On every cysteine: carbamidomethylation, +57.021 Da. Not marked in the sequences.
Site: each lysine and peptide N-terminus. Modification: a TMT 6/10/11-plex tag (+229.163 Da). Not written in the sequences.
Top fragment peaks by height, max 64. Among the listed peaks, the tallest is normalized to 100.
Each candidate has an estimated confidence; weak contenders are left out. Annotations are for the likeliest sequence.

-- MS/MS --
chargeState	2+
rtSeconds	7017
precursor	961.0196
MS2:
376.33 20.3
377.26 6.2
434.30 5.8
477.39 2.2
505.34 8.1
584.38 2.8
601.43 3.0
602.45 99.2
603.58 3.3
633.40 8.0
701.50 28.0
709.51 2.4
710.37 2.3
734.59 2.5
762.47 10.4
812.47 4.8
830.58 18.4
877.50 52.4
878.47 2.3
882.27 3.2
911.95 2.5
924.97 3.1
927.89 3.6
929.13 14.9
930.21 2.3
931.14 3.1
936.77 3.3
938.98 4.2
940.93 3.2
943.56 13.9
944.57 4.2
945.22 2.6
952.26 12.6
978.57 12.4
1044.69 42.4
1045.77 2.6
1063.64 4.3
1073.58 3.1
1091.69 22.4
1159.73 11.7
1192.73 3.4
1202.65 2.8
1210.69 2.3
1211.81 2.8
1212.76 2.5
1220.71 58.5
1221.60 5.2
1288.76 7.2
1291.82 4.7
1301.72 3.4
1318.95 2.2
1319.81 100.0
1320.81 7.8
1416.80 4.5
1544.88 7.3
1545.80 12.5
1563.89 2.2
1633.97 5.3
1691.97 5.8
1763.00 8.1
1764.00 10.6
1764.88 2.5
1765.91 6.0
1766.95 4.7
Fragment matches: 376.33 y1 +K | 602.45 y3 +PE | 701.50 y4 +V | 830.58 y5 +E | 943.56 y6 +I | 1044.69 y7 +T | 1159.73 y8 +D | 1288.76 y9 +Q[Deamidated] | 1544.88 y12 +GAQ | 434.30 b2 +FG | 633.40 b4 +AQ | 762.47 b5 +Q[Deamidated] | 877.50 b6 +D | 978.57 b7 +T | 1091.69 b8 +I | 1220.71 b9 +E | 1319.81 b10 +V | 1545.80 b12 +PE | 584.38 y3-H2O | 812.47 y5-H2O | 1073.58 b8-H2O | 1202.65 b9-H2O | 1301.72 b10-H2O | 477.39 a3 | 734.59 a5 | 1063.64 a8 | 1192.73 a9 | 1291.82 a10 | 505.34 y2 or b3 | 952.26 precursor-H2O 2+ | 603.58 y3 iso1 | 878.47 b6 iso1 | 944.57 y6 iso1 | 1045.77 y7 iso1 | 1221.60 b9 iso1 | 1320.81 b10 iso1
Assignment: FGAQQ[Deamidated]DTIEVPEK - 0.98
Molecular formula: C80[13C]8H139N17[15N]2O28
Precursor error: +0.0 ppm
Cleavages seen: 10 of 12
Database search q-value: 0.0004
Source protein: DNA replication licensing factor MCM2 (MCM2, P49736)
Protein positions: 851-863
Organism: Homo sapiens
Residues whose order the peaks leave open: A3-Q4, P11-E12

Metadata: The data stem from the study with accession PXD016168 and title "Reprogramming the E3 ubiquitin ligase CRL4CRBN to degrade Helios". The origin of the sample is Homo sapiens. The sample: run type: fraction series; strain: Jurkat; material: cells; health: T-cell acute lymphoblastic leukemia cell line; time: 4 hours; tmt channels: vehicle (DMSO) x3, ALV1 1 µM, ALV2 1 µM; fraction: 21. The protein sample was treated with trypsin for digestion. Peptides were fragmented with CID and the spectra were recorded on Orbitrap Fusion Lumos. Expect fragment mass errors of up to 0.5 m/z.